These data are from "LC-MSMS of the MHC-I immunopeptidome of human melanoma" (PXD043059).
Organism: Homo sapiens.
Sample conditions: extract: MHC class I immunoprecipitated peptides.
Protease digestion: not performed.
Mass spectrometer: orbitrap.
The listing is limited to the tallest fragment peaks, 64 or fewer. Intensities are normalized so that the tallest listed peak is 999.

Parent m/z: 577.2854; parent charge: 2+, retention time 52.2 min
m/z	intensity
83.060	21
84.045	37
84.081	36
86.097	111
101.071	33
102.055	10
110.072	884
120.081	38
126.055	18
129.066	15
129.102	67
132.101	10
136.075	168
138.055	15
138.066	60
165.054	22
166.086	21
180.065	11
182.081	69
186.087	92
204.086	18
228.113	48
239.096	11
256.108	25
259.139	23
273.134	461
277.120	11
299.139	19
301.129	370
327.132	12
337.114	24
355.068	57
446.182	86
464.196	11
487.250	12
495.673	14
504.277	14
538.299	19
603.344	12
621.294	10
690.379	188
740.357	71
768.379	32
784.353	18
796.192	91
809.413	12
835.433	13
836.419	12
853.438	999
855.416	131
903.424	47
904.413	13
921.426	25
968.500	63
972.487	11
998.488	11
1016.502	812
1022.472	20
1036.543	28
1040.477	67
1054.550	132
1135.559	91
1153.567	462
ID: HYYSVRDTL
Confidence: almost certain
Intensity explained: 75%
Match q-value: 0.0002
Organism: Homo sapiens
Order taken from the database: R6-D7
Fragment annotation:
83.060	21	none
84.045	37	none
84.081	36	none
86.097	111	immonium L/I
101.071	33	none
102.055	10	none
110.072	884	immonium H
120.081	38	none
126.055	18	none
129.066	15	none
129.102	67	none
132.101	10	y1
136.075	168	immonium Y
138.055	15	none
138.066	60	none
165.054	22	none
166.086	21	none
180.065	11	none
182.081	69	none
186.087	92	none
204.086	18	none
228.113	48	none
239.096	11	none
256.108	25	none
259.139	23	none
273.134	461	a2
277.120	11	none
299.139	19	internal YY-CO
301.129	370	b2
327.132	12	internal YY
337.114	24	none
355.068	57	none
446.182	86	b3-H2O
464.196	11	b3
487.250	12	y4-NH3
495.673	14	none
504.277	14	y4
538.299	19	none
603.344	12	y5
621.294	10	none
690.379	188	y6
740.357	71	none
768.379	32	none
784.353	18	none
796.192	91	none
809.413	12	none
835.433	13	y7-H2O
836.419	12	y7-NH3
853.438	999	y7
855.416	131	none
903.424	47	b7-H2O
904.413	13	none
921.426	25	b7
968.500	63	none
972.487	11	none
998.488	11	y8-H2O
1016.502	812	y8
1022.472	20	b8
1036.543	28	none
1040.477	67	none
1054.550	132	none
1135.559	91	none
1153.567	462	precursor